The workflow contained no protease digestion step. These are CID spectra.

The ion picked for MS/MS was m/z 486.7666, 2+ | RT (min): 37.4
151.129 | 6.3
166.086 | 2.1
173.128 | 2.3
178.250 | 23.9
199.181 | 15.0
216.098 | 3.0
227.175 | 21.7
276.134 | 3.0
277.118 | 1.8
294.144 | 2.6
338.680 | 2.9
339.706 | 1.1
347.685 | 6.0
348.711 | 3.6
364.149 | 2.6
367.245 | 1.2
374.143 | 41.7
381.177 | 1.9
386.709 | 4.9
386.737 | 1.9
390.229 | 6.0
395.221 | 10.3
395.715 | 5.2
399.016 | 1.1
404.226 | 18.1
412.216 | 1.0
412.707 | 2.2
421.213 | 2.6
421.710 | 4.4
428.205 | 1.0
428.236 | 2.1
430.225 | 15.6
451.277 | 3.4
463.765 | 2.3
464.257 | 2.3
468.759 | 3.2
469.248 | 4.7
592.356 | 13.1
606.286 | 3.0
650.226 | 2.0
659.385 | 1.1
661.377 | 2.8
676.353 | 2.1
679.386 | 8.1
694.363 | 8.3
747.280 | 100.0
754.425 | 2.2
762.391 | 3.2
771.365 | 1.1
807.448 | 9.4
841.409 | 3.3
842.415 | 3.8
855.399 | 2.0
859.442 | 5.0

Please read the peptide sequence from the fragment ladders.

A precursor at m/z 486.7666 with charge 2+ means a neutral mass of 971.519 Da.

Beginning at water plus a proton (19.018), read the y ions from the C-terminus:
y1 166.086: +147.068 = F
y2 294.144: +128.058 = Q
y3 381.177: +87.033 = S
y? 606.286: +225.109 = a mass that would fit P + Q
y? 762.391: +156.105 = R
y? 859.442: +97.051 = P
Whole peptide (MH+) minus the last y ion: 113.08 = L/I

b fragments, read from the N-terminus, starting with one proton (1.007):
b? 367.245: +366.238 = a stretch of undetermined residues
b? 592.356: +225.111 = a mass that would fit P + Q
b? 679.386: +87.030 = S
b? 807.448: +128.062 = Q
The gap from the last b ion to the whole peptide (MH+, less water) is 147.07, which corresponds to F

Combined: LPR{225.111}SQF. These steps give only the mass of each gap. Any L could be I.

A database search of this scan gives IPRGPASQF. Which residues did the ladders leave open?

GPA weighs 225.111, for the gap of 225.111.
Whole peptide: calculated 971.519 Da, measured 971.519.

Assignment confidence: very strong, 99%
Ion assignments: 166.086 [y1], 294.144 [y2], 381.177 [y3], 606.286 [y6], 762.391 [y7], 859.442 [y8], 430.225 [y8++], 367.245 [b3], 592.356 [b6], 679.386 [b7], 807.448 [b8], 404.226 [b8++], 276.134 [y2-H2O], 277.118 [y2-NH3], 364.149 [y3-NH3], 842.415 [y8-NH3], 421.710 [y8-NH3++], 661.377 [b7-H2O], 395.221 [b8-H2O++], 395.715 [b8-NH3++]